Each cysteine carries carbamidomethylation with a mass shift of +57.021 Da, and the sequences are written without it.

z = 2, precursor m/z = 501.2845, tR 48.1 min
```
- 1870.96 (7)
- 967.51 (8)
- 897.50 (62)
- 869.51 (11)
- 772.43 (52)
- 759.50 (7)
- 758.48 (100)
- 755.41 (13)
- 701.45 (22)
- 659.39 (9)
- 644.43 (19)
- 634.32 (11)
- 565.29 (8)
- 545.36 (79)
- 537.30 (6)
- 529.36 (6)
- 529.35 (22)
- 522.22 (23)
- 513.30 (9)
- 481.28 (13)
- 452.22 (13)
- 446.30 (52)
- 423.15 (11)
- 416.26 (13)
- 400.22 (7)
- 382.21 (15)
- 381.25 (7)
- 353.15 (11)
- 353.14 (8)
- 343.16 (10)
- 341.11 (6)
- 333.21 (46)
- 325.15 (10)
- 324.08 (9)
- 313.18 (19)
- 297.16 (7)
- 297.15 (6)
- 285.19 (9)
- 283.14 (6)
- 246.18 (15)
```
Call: NEGGVVISVK
Match confidence: very high
Next best: none close
Modified residues: none | Chemical formula: C43H76N12O15 | Theoretical neutral mass: 1000.5553 Da | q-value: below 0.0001 | From protein: rRNA 2'-O-methyltransferase fibrillarin (fib1, P35551) | Position in protein: 244-253 | Stretches of unproven order: N1-E2, V9-K10
What each peak is:
```
- 1870.96 (7) [?]
- 967.51 (8) [?]
- 897.50 (62) [?]
- 869.51 (11) [y(9)-H2O]
- 772.43 (52) [?]
- 759.50 (7) [?]
- 758.48 (100) [y(8)]
- 755.41 (13) [?]
- 701.45 (22) [y(7)]
- 659.39 (9) [?]
- 644.43 (19) [y(6)]
- 634.32 (11) [?]
- 565.29 (8) [?]
- 545.36 (79) [y(5)]
- 537.30 (6) [?]
- 529.36 (6) [?]
- 529.35 (22) [?]
- 522.22 (23) [?]
- 513.30 (9) [?]
- 481.28 (13) [?]
- 452.22 (13) [?]
- 446.30 (52) [y(4)]
- 423.15 (11) [?]
- 416.26 (13) [?]
- 400.22 (7) [?]
- 382.21 (15) [?]
- 381.25 (7) [?]
- 353.15 (11) [?]
- 353.14 (8) [?]
- 343.16 (10) [?]
- 341.11 (6) [b(4)-NH3]
- 333.21 (46) [y(3)]
- 325.15 (10) [?]
- 324.08 (9) [?]
- 313.18 (19) [int GGVV]
- 297.16 (7) [?]
- 297.15 (6) [?]
- 285.19 (9) [?]
- 283.14 (6) [?]
- 246.18 (15) [y(2)]
```

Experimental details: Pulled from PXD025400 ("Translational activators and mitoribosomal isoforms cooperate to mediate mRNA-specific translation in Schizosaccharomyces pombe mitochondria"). Species sampled: Schizosaccharomyces pombe 927. Experimental condition: material: mitochondria; extract: anti-cMyc immunoprecipitate. Proteolytic enzyme: trypsin. Measurements were performed with timsTOF Pro as the instrument.